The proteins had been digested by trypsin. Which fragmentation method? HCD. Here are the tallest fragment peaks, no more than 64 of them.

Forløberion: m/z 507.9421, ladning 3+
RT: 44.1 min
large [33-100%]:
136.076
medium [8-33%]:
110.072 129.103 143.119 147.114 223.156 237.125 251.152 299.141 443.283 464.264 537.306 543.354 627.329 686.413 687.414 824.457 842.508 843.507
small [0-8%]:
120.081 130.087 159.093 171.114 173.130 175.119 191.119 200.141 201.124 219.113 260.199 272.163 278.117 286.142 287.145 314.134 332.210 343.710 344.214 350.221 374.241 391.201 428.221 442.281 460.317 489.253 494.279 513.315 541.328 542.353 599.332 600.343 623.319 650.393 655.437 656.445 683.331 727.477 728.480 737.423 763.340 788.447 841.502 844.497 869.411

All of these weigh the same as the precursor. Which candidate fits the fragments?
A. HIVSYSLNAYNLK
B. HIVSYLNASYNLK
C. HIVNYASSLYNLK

C. Matched b and y ions per candidate: 6 for A, 6 for B and 11 for C.

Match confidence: very strong, 99%
Annotation: 147.11 is y1+ +K; 260.20 is y2+ +L; 374.24 is y3+ +N; 537.31 is y4+ +Y; 650.39 is y5+ +L; 737.42 is y6+ +S; 824.46 is y7+ +S; 251.15 is b2+ +HI; 350.22 is b3+ +V; 464.26 is b4+ +N; 627.33 is b5+ +Y; 129.10 is y1-H2O+; 130.09 is y1-NH3+; 332.21 is b3-H2O+; 223.16 is a2+; 599.33 is a5+; 173.13 is int(SL-CO); 201.12 is int(SL); 278.12 is int(NY); 391.20 is int(LYN); 110.07 is H immonium; 136.08 is Y immonium